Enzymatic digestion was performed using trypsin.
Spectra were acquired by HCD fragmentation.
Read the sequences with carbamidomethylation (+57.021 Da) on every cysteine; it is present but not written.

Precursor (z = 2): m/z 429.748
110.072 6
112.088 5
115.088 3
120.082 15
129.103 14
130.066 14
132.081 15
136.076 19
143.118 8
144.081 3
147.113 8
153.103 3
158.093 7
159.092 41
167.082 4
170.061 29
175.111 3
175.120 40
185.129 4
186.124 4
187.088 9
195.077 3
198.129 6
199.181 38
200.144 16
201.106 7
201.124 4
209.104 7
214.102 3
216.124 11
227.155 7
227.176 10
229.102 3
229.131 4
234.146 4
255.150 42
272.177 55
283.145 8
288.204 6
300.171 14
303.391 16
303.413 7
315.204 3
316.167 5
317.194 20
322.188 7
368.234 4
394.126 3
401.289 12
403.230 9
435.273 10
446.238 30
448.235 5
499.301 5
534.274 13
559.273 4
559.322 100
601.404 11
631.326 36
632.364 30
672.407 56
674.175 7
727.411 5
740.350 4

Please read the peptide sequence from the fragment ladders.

The neutral mass calculated from the precursor m/z 429.748 and charge 2+ is 857.481 Da.

y ions read from the C-terminal end; the starting point is water plus a proton (19.018):
y1 175.120: +156.102 = R
y3 317.194: +142.074 = perhaps A + A
y4 446.238: +129.044 = E
y5 559.322: +113.084 = L/I
y6 672.407: +113.085 = L/I
What remains between the final y ion and the whole peptide (MH+)? 186.08 = W

Together the steps give WLLE<142.074>R, with each open stretch written as its mass. Each L may be isoleucine.

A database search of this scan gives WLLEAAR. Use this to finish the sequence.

Gap 142.074 -> AA (142.074)
The whole peptide comes to 857.476 Da, against 857.481 measured.

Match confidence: 0.99
Fragment matches:
559.322  y5+
672.407  y6+
272.177  a2+
159.092  immonium W
175.120  y1+
199.181  int LL-CO
446.238  y4+
317.194  y3+
300.171  b2+
227.176  int LL
158.093  y1-NH3+
112.088  immonium R-NH3
229.131  y2-NH3+